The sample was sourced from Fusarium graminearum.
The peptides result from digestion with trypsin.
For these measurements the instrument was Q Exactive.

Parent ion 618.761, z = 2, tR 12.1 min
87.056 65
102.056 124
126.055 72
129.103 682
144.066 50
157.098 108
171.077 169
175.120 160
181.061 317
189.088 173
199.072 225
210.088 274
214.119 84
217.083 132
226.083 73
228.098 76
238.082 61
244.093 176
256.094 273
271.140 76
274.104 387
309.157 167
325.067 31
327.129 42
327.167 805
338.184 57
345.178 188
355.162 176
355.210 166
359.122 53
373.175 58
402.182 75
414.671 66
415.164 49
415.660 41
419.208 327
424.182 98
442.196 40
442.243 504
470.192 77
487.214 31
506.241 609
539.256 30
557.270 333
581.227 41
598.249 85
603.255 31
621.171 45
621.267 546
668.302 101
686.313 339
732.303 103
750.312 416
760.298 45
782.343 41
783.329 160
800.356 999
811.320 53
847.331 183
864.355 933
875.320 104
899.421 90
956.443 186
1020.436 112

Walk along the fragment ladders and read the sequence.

Neutral mass 1235.507 Da (precursor m/z 618.761, 2+).

From a start of water plus a proton (19.018), the y ions read from the C-terminal end:
y1 175.120: +156.102 = R
y3 419.208: +244.088 = possibly D + E, or M(+15.99) + P (order not shown)
y4 506.241: +87.033 = S
y5 621.267: +115.026 = D
y6 750.312: +129.045 = E
y7 864.355: +114.043 = N
y9 1020.436: +156.081 = possibly G + V (order not shown)
Taking the last y ion from MH+ leaves 216.08 = possibly D + T, or E + S (order not shown)

b fragments, read from the N-terminus, starting with one proton (1.007):
b2 217.083: +216.076 = possibly D + T, or E + S (order not shown)
b3 274.104: +57.021 = G
b4 373.175: +99.071 = V
b5 487.214: +114.039 = N

Combined: (216.076 Da)GVNEDS(244.088 Da)R. These steps give only the mass of each gap.

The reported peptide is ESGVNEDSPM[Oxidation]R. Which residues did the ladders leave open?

216.076 Da is ES, whose residues add up to 216.075.
244.088 Da is PM[Oxidation], whose residues add up to 244.088.
Whole peptide: calculated 1235.509 Da, measured 1235.507.

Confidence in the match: 99%
Labelled peaks:
- 87.056: Imm-N
- 102.056: a1
- 129.103: GV-CO internal
- 157.098: GV internal
- 175.120: y1
- 189.088: a2
- 199.072: b2-H2O
- 214.119: VN internal
- 217.083: b2
- 226.083: NE-H2O internal
- 244.093: NE internal
- 256.094: b3-H2O
- 271.140: GVN internal
- 274.104: b3
- 345.178: a4
- 355.162: b4-H2O
- 355.210: y3-CH4SO
- 359.122: NED internal
- 373.175: b4
- 402.182: y3-NH3
- 419.208: y3
- 442.243: y4-CH4SO
- 470.192: b5-NH3
- 487.214: b5
- 506.241: y4
- 557.270: y5-CH4SO
- 598.249: b6-H2O
- 603.255: y5-H2O
- 621.267: y5
- 686.313: y6-CH4SO
- 732.303: y6-H2O
- 750.312: y6
- 800.356: y7-CH4SO
- 847.331: y7-NH3
- 864.355: y7
- 899.421: y8-CH4SO
- 956.443: y9-CH4SO
- 1020.436: y9